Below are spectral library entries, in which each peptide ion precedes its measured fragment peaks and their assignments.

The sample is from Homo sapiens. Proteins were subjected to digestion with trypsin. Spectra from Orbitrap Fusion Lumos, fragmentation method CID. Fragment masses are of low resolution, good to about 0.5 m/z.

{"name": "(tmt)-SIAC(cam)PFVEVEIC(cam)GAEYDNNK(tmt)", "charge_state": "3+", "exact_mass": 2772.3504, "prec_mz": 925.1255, "peak_mz": [358.2, 376.3, 418.2, 453.4, 473.3, 490.3, 501.4, 502.6, 503.3, 567.3, 567.9, 570.4, 587.5, 604.4, 605.3, 617.1, 633.3, 650.2, 650.9, 660.3, 661.4, 662.4, 681.6, 682.5, 701.4, 702.4, 703.4, 706.7, 707.4, 719.4, 720.4, 737.8, 738.5, 743.5, 759.3, 772.7, 784.5, 800.9, 801.5, 809.3, 817.8, 818.4, 830.5, 846.7, 864.4, 865.5, 866.4, 881.7, 882.5, 883.4, 888.4, 889.4, 904.1, 905.5, 906.4, 907.5, 913.7, 946.8, 964.1, 993.5, 994.4, 995.5, 1004.5, 1005.5, 1007.5, 1011.5, 1012.5, 1016.5, 1028.6, 1065.5, 1082.5, 1083.5, 1121.5, 1122.5, 1123.6, 1133.5, 1134.6, 1139.5, 1140.5, 1142.8, 1190.8, 1191.6, 1200.0, 1200.6, 1232.6, 1233.6, 1281.5, 1282.5, 1283.5, 1299.5, 1300.5, 1361.7, 1362.7, 1412.7, 1413.6, 1474.7, 1475.7, 1476.7, 1635.8, 1692.8], "int": [809, 1287, 687, 788, 822, 1204, 901, 1416, 1019, 2057, 1414, 639, 537, 2101, 656, 5000, 598, 803, 547, 754, 3696, 1176, 8540, 614, 880, 1144, 499, 590, 706, 4956, 1805, 3496, 6812, 1252, 647, 974, 662, 1010, 2190, 527, 505, 967, 746, 2167, 475, 2239, 811, 1115, 10000, 3337, 773, 611, 637, 1263, 812, 1331, 1248, 1818, 698, 729, 1327, 580, 5186, 3872, 481, 4312, 2891, 1215, 1761, 530, 1158, 789, 547, 1395, 1034, 2467, 2051, 3137, 2441, 948, 482, 693, 2612, 833, 2983, 2815, 532, 1151, 870, 2181, 2336, 2101, 2314, 551, 505, 3147, 3784, 743, 941, 485], "ion": ["y_1-H2O", "y_1", "", "", "a_3 or y_2-NH3", "y_2", "b_3", "", "", "b_8++", "", "y_8++", "", "y_3", "y_3 M+1", "", "", "y_9++", "", "", "b_4", "b_4 M+1", "b_10++", "", "y_4-H2O", "y_4-NH3", "y_4-NH3 M+1", "y_10++", "", "y_4", "y_4 M+1", "b_11++", "", "", "", "", "", "", "", "", "", "", "", "b_13++", "y_5-H2O", "y_5-NH3", "y_5-NH3 M+1", "", "y_5", "y_5 M+1", "", "", "", "b_6", "b_6 M+1", "", "", "b_15++", "", "y_6-H2O", "y_6-NH3", "y_6-NH3 M+1", "b_7", "b_7 M+1", "", "y_6", "y_6 M+1", "", "", "y_7-NH3", "y_7", "y_7 M+1", "y_8-H2O", "y_8-NH3", "y_8-NH3 M+1", "b_8", "b_8 M+1", "y_8", "y_8 M+1", "b_18++", "", "", "", "", "b_9", "b_9 M+1", "y_9-H2O", "y_9-NH3", "y_9-NH3 M+1", "y_9", "", "b_10", "", "y_10", "y_10 M+1", "b_11", "", "", "", ""]}
Probability: 99%

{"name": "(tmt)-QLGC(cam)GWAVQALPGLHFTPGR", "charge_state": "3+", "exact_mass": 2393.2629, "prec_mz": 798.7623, "peak_mz": [299.1, 329.1, 358.2, 376.3, 430.2, 443.2, 444.1, 452.4, 466.4, 471.3, 475.3, 491.4, 501.9, 502.9, 528.1, 548.0, 551.5, 577.3, 578.2, 583.7, 615.5, 622.4, 630.3, 639.1, 642.0, 647.6, 651.1, 652.0, 688.4, 689.3, 692.6, 696.8, 697.4, 707.7, 714.3, 715.3, 723.5, 726.4, 742.8, 745.5, 746.4, 763.9, 767.0, 768.4, 775.5, 777.7, 781.3, 784.9, 787.1, 790.1, 836.8, 868.6, 873.4, 878.5, 884.4, 885.5, 887.3, 888.7, 906.4, 909.3, 910.0, 928.5, 931.5, 932.5, 933.7, 942.7, 952.0, 952.9, 960.9, 962.1, 963.2, 964.5, 981.5, 982.5, 983.5, 1002.5, 1003.5, 1010.5, 1011.7, 1020.5, 1025.2, 1034.1, 1043.5, 1094.6, 1095.5, 1101.6, 1102.5, 1111.4, 1120.2, 1165.6, 1166.6, 1229.5, 1272.6, 1293.7, 1294.6, 1300.7, 1301.6, 1341.6, 1413.7, 1414.7], "int": [200, 531, 351, 897, 476, 758, 307, 592, 1117, 257, 1683, 2644, 3081, 241, 263, 653, 2446, 786, 362, 207, 499, 369, 219, 539, 379, 349, 10000, 398, 523, 198, 195, 195, 357, 391, 698, 389, 367, 202, 209, 1312, 315, 637, 3589, 200, 206, 378, 360, 793, 293, 342, 378, 244, 463, 325, 402, 343, 552, 205, 193, 249, 1005, 217, 826, 682, 215, 194, 2192, 277, 470, 376, 281, 229, 7422, 6733, 1584, 1897, 1389, 815, 243, 222, 206, 2494, 232, 866, 912, 1191, 1081, 303, 199, 680, 717, 198, 339, 421, 580, 342, 394, 194, 927, 1110], "ion": ["", "y_3", "", "", "y_4", "", "", "", "b_6++", "b_2", "", "y_9++", "b_7++", "", "", "y_10++", "b_8++", "y_5", "y_5 M+1", "", "", "", "", "", "", "", "b_10++", "", "b_4", "b_4 M+1", "", "", "", "", "y_6", "y_6 M+1", "", "", "", "b_5", "b_5 M+1", "", "", "", "", "", "", "", "", "", "", "", "", "", "y_8", "", "", "", "", "", "b_15++", "", "b_6", "", "", "", "", "", "", "", "", "y_9-NH3", "y_9", "", "", "b_7", "b_7 M+1", "", "", "", "", "", "", "y_10", "", "b_8", "", "", "", "y_11", "", "", "", "y_12", "", "b_10", "", "", "b_11", ""]}
Probability: 99%

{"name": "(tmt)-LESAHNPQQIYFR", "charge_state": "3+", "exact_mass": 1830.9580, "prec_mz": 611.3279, "peak_mz": [226.0, 230.1, 252.1, 322.2, 370.5, 376.3, 377.3, 384.4, 385.3, 392.9, 419.0, 427.5, 432.4, 433.1, 441.5, 467.5, 468.2, 471.2, 472.3, 473.3, 476.2, 476.8, 485.2, 486.3, 490.0, 498.4, 504.7, 514.6, 516.5, 524.6, 525.4, 533.6, 539.5, 540.3, 541.4, 545.5, 554.0, 559.3, 560.5, 563.5, 573.2, 575.6, 576.5, 579.9, 581.4, 584.1, 585.8, 587.8, 589.7, 590.6, 591.4, 593.6, 594.7, 595.8, 596.8, 598.3, 599.0, 600.2, 601.7, 602.6, 603.4, 606.0, 618.2, 630.4, 631.4, 660.9, 674.9, 681.2, 726.4, 727.4, 731.4, 739.5, 745.7, 756.4, 767.4, 768.4, 784.4, 785.4, 829.4, 830.1, 837.6, 838.6, 839.5, 854.5, 855.5, 864.5, 881.5, 882.5, 894.6, 934.6, 935.5, 951.5, 952.5, 953.4, 993.5, 1048.6, 1064.6, 1065.5, 1066.5, 1067.5], "int": [142, 153, 227, 237, 1017, 177, 105, 3777, 112, 172, 258, 602, 258, 161, 10000, 228, 426, 125, 324, 167, 1625, 1816, 600, 219, 382, 123, 110, 110, 564, 254, 136, 1398, 140, 208, 111, 870, 722, 349, 186, 113, 210, 113, 199, 289, 190, 106, 169, 130, 135, 162, 475, 106, 106, 327, 528, 415, 2747, 760, 214, 1000, 191, 1769, 439, 2203, 1339, 248, 405, 264, 983, 931, 110, 237, 144, 467, 1125, 935, 246, 125, 175, 175, 256, 238, 120, 301, 264, 129, 1198, 1110, 187, 165, 130, 3557, 4785, 426, 123, 154, 228, 693, 824, 244], "ion": ["", "", "", "y_2", "", "", "", "b_5++", "", "", "", "", "", "", "b_6++", "", "y_3-NH3", "", "b_2", "", "y_7++", "", "y_3", "y_3 M+1", "b_7++", "", "", "", "", "", "", "y_8++", "", "", "", "", "b_8++", "b_3", "", "", "", "", "", "", "", "", "", "", "", "", "", "", "", "", "", "y_4", "", "", "", "", "", "", "", "b_4", "", "", "", "", "y_5", "", "", "a_5", "", "", "b_5", "", "", "", "", "", "", "", "", "y_6", "", "", "b_6", "", "", "", "", "y_7", "", "", "", "", "", "y_8", "", ""]}
Probability: 99%

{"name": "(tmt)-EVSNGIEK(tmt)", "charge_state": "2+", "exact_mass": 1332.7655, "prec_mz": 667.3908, "peak_mz": [230.2, 303.2, 313.2, 331.3, 341.0, 359.2, 371.1, 376.2, 419.5, 420.3, 428.3, 429.1, 430.3, 448.3, 451.2, 457.2, 458.3, 469.3, 470.3, 473.2, 490.4, 491.3, 494.3, 500.2, 505.3, 506.3, 511.2, 523.3, 529.2, 530.3, 535.3, 538.7, 545.3, 552.2, 566.2, 575.3, 578.3, 590.3, 595.2, 596.6, 599.3, 601.3, 602.4, 603.4, 607.2, 609.4, 618.4, 619.4, 624.2, 627.4, 628.9, 631.4, 634.6, 635.4, 636.5, 638.2, 641.6, 643.4, 644.5, 645.3, 646.2, 649.7, 651.0, 652.1, 652.9, 655.5, 656.4, 658.6, 659.4, 675.4, 697.3, 698.3, 715.4, 716.3, 717.4, 718.4, 789.5, 790.5, 829.4, 831.5, 832.5, 844.5, 858.5, 864.6, 876.5, 904.5, 914.7, 915.5, 958.5, 975.5, 976.4, 1003.6, 1104.6, 1158.6, 1161.5, 1175.6, 1176.6, 1177.6, 1178.6, 1179.6], "int": [992, 322, 266, 942, 300, 1321, 273, 1711, 1317, 392, 258, 865, 994, 500, 339, 1116, 828, 495, 357, 431, 1477, 349, 246, 359, 578, 336, 304, 1089, 788, 242, 726, 235, 9053, 307, 762, 264, 651, 252, 5220, 450, 281, 292, 307, 476, 2058, 359, 1237, 1222, 499, 501, 402, 338, 282, 1388, 404, 2236, 351, 252, 353, 1493, 350, 1664, 922, 366, 254, 483, 377, 4353, 255, 455, 580, 617, 287, 626, 394, 308, 10000, 272, 622, 443, 643, 553, 387, 1093, 1528, 1764, 793, 1030, 1445, 1050, 533, 776, 739, 295, 237, 1487, 1758, 659, 1166, 1163], "ion": ["", "", "", "a_1", "", "b_1", "", "y_1", "", "", "", "", "a_2", "", "", "", "b_2", "", "", "", "", "", "", "", "y_2", "", "", "", "", "", "", "", "b_3", "", "", "", "", "", "", "", "", "", "", "", "", "", "y_3", "", "", "", "", "", "", "", "", "", "", "", "", "", "", "", "", "", "", "", "", "parent-H2O++", "", "y_4", "", "b_5-H2O", "", "b_5", "", "", "y_5", "y_5 M+1", "b_6", "", "", "", "y_6-H2O", "", "y_6", "", "", "", "b_7", "y_7", "y_7 M+1", "", "", "", "", "", "", "", "", ""]}
Probability: 99%

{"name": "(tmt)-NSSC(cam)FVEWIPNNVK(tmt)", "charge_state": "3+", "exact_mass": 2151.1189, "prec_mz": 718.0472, "peak_mz": [230.2, 329.3, 376.2, 377.2, 392.3, 400.8, 447.3, 457.4, 462.6, 475.3, 489.7, 527.3, 531.8, 550.5, 561.5, 570.5, 589.3, 605.4, 606.4, 618.6, 620.4, 630.4, 652.8, 659.3, 660.3, 663.0, 667.6, 668.6, 670.4, 676.8, 677.4, 678.9, 682.5, 684.9, 685.9, 686.5, 687.6, 688.6, 690.6, 691.5, 692.2, 694.2, 696.3, 697.4, 700.2, 701.6, 702.5, 703.3, 704.4, 706.3, 707.2, 709.2, 724.6, 736.1, 757.1, 759.3, 774.2, 775.0, 780.0, 783.4, 799.6, 800.5, 801.4, 802.5, 817.6, 825.3, 830.8, 836.8, 838.4, 839.3, 839.9, 844.4, 845.3, 854.7, 855.4, 869.2, 875.1, 887.4, 889.1, 890.2, 903.5, 908.0, 911.5, 912.5, 913.5, 914.3, 924.4, 997.3, 998.1, 999.1, 1000.0, 1053.4, 1054.4, 1062.5, 1091.5, 1160.4, 1239.5, 1240.4, 1352.6, 1353.5], "int": [338, 322, 1375, 198, 216, 3696, 272, 439, 218, 452, 410, 527, 330, 290, 411, 799, 523, 193, 467, 989, 7397, 322, 247, 315, 225, 464, 227, 300, 219, 7607, 2183, 314, 231, 230, 649, 258, 254, 258, 243, 294, 204, 308, 249, 371, 1071, 296, 256, 743, 244, 500, 271, 749, 227, 240, 980, 271, 685, 202, 573, 617, 469, 10000, 2279, 200, 442, 269, 318, 684, 383, 374, 227, 328, 210, 279, 393, 450, 4727, 279, 2179, 195, 218, 257, 280, 2491, 286, 251, 466, 349, 460, 459, 235, 1741, 423, 463, 249, 244, 698, 291, 1725, 738], "ion": ["", "", "y_1", "y_1 M+1", "", "y_5++", "", "", "", "y_2", "", "", "", "", "", "", "y_3", "", "", "", "b_8++", "", "", "", "", "", "", "", "", "b_9++", "", "", "", "", "", "", "", "", "", "", "", "", "", "", "", "", "", "y_4", "y_4 M+1", "", "", "", "", "", "", "", "", "", "", "", "", "y_5", "y_5 M+1", "", "", "b_5", "", "", "", "", "", "", "", "", "", "", "", "", "b_13++", "", "", "", "", "", "", "", "b_6", "", "", "", "", "b_7", "b_7 M+1", "", "", "", "b_8", "b_8 M+1", "b_9", "b_9 M+1"]}
Probability: 99%